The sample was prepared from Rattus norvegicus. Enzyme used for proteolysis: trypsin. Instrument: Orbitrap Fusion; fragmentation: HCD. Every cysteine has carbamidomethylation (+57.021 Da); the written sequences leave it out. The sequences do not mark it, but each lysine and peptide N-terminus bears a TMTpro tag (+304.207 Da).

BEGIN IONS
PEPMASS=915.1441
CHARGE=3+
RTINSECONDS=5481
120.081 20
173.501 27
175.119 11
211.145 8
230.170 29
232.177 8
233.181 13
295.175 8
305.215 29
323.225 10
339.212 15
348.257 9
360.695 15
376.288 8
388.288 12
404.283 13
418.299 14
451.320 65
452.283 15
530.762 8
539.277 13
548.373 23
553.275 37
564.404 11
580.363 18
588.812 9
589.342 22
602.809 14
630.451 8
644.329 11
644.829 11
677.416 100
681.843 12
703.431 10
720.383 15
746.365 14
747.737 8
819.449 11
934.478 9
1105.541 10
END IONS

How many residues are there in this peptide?
19 residues.

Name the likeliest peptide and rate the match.
FHMVDGNVTGEFTDLVPEK, high

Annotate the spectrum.
451.320 y_1, 580.363 y_2, 677.416 y_3, 339.212 y_3^2, 452.283 b_1, 589.342 b_2, 295.175 b_2^2, 720.383 b_3, 360.695 b_3^2, 819.449 b_4, 934.478 b_5, 1105.541 b_7, 553.275 b_7^2, 602.809 b_8^2, 681.843 b_10^2, 746.365 b_11^2, 644.329 b_9-H2O^2, 120.081 imm F, 305.215 tag ion, 644.829 b_9-H2O^2 isotope

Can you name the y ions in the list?
y1, y2 and y3.